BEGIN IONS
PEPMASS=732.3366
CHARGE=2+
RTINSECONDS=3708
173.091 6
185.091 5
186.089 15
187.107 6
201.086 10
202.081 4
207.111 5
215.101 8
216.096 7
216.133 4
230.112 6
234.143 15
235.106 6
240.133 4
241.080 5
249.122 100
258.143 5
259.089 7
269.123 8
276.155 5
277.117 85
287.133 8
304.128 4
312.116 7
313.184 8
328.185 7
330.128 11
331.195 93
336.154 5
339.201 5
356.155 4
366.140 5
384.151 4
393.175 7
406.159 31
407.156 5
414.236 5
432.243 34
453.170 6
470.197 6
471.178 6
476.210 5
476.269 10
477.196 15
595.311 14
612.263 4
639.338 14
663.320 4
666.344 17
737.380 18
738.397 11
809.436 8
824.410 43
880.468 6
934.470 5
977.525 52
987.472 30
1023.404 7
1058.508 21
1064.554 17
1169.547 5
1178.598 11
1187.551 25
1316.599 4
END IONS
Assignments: [(666.344, "y6+"), (737.380, "y7+"), (824.410, "y8+"), (987.472, "y9+"), (1058.508, "y10+"), (1187.551, "y11+"), (1316.599, "y12+"), (277.117, "b2+"), (406.159, "b3+"), (477.196, "b4+"), (1169.547, "y11-H2O+"), (249.122, "a2+"), (173.091, "int(EA-CO)"), (201.086, "int(EA)"), (207.111, "int(AY-CO)"), (235.106, "int(AY)"), (241.080, "int(EE-H2O)"), (259.089, "int(EE)"), (312.116, "int(EEA-H2O)"), (330.128, "int(EEA)"), (393.175, "int(AYSA)")]
Match: FEEAYSASYTPAK [0.99]
Chemical formula: C67H94N14O23
Monoisotopic mass: 1462.6616 Da
Explained intensity: 50%
Order taken from the database: S8-K13

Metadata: Proteins were digested with trypsin. The fragmentation method was HCD, and the measurements were made on Q Exactive.